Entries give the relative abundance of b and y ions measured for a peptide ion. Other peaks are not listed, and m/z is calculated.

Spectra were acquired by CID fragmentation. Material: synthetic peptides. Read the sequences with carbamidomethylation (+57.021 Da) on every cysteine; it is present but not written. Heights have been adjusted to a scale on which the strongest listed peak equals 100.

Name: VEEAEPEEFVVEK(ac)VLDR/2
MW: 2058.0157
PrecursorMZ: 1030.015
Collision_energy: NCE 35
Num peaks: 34
290.146 1 y(2)+
358.161 3 b(3)+
403.230 6 y(3)+
429.198 3 b(4)+
502.298 7 y(4)+
558.241 18 b(5)+
573.830 1 y(9)++
655.293 1 b(6)+
672.404 9 y(5)+
751.398 14 y(12)++
784.336 3 b(7)+
801.446 17 y(6)+
815.920 3 y(13)++
851.438 2 y(14)++
885.446 1 b(15)++
900.515 22 y(7)+
913.379 8 b(8)+
915.960 5 y(15)++
980.481 1 y(16)++
999.583 20 y(8)+
1060.447 5 b(9)+
1146.652 11 y(9)+
1159.515 11 b(10)+
1258.584 8 b(11)+
1275.694 5 y(10)+
1387.626 5 b(12)+
1404.737 2 y(11)+
1501.790 100 y(12)+
1557.732 3 b(13)+
1630.832 6 y(13)+
1656.800 5 b(14)+
1701.869 2 y(14)+
1769.884 4 b(15)+
1884.911 2 b(16)+

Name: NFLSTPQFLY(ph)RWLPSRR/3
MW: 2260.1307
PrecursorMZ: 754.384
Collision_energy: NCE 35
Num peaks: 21
258.156 2 y(4)++
262.119 5 b(2)+
375.203 12 b(3)+
462.235 2 b(4)+
515.305 1 y(4)+
607.303 3 y(8)++
628.389 1 y(5)+
660.335 1 b(6)+
663.845 3 y(9)++
724.342 5 b(11)++
737.379 12 y(10)++
801.409 3 y(11)++
817.382 1 b(12)++
849.935 31 y(12)++
900.459 19 y(13)++
935.462 4 b(8)+
943.975 89 y(14)++
1000.517 100 y(15)++
1044.017 2 b(16)++
1048.546 2 b(9)+
1074.051 2 y(16)++

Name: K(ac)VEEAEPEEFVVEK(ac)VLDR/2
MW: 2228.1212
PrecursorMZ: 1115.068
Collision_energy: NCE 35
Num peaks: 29
399.224 4 b(3)+
403.230 4 y(3)+
502.298 5 y(4)+
528.266 4 b(4)+
599.304 7 b(5)+
672.404 10 y(5)+
728.346 24 b(6)+
751.398 2 y(12)++
801.446 19 y(6)+
900.515 17 y(7)+
954.441 3 b(8)+
980.481 6 y(16)++
999.583 8 y(8)+
1083.484 6 b(9)+
1146.652 10 y(9)+
1230.552 4 b(10)+
1275.694 5 y(10)+
1329.621 8 b(11)+
1404.737 2 y(11)+
1428.689 7 b(12)+
1501.790 100 y(12)+
1557.732 4 b(13)+
1630.832 17 y(13)+
1701.869 8 y(14)+
1727.837 4 b(14)+
1826.906 4 b(15)+
1830.912 4 y(15)+
1939.990 2 b(16)+
1959.955 2 y(16)+

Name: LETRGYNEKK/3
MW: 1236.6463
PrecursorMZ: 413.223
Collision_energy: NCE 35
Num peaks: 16
147.113 5 y(1)+
243.134 17 b(2)+
275.208 8 y(2)+
360.687 1 b(6)++
369.693 1 y(6)++
404.250 5 y(3)+
447.743 2 y(7)++
482.230 5 b(8)++
498.267 100 y(8)++
500.283 2 b(4)+
518.293 4 y(4)+
546.278 8 b(9)++
562.788 74 y(9)++
720.367 1 b(6)+
834.410 1 b(7)+
963.453 2 b(8)+

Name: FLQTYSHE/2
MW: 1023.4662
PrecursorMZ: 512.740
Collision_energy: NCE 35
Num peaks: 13
261.160 41 b(2)+
268.111 5 y(4)++
285.119 5 y(2)+
372.151 17 y(3)+
382.664 27 y(6)++
389.218 27 b(3)+
439.214 7 b(7)++
490.266 15 b(4)+
535.215 20 y(4)+
636.262 66 y(5)+
653.329 7 b(5)+
764.321 100 y(6)+
877.420 5 b(7)+

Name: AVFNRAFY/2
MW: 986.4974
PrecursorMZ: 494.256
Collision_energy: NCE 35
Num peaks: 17
171.113 12 b(2)+
182.081 43 y(1)+
318.181 5 b(3)+
329.150 31 y(2)+
330.185 6 b(6)++
335.669 2 y(5)++
400.187 5 y(3)+
403.719 19 b(7)++
409.203 48 y(6)++
432.224 5 b(4)+
458.737 6 y(7)++
556.288 3 y(4)+
588.325 8 b(5)+
659.362 36 b(6)+
670.331 16 y(5)+
806.431 100 b(7)+
817.399 76 y(6)+

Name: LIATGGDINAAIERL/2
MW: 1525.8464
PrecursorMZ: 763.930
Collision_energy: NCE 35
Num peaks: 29
288.203 9 y(2)+
298.213 10 b(3)+
399.260 20 b(4)+
417.246 39 y(3)+
450.269 1 y(8)++
456.282 8 b(5)+
513.303 6 b(6)+
530.330 48 y(4)+
536.293 5 y(10)++
564.804 5 y(11)++
601.367 38 y(5)+
615.328 72 y(12)++
628.330 18 b(7)+
650.846 9 y(13)++
672.404 100 y(6)+
698.383 62 b(14)++
707.388 14 y(14)++
741.414 37 b(8)+
786.447 61 y(7)+
855.457 14 b(9)+
899.531 26 y(8)+
926.494 16 b(10)+
997.531 32 b(11)+
1014.558 17 y(9)+
1071.579 42 y(10)+
1110.615 32 b(12)+
1128.601 75 y(11)+
1229.648 67 y(12)+
1239.658 10 b(13)+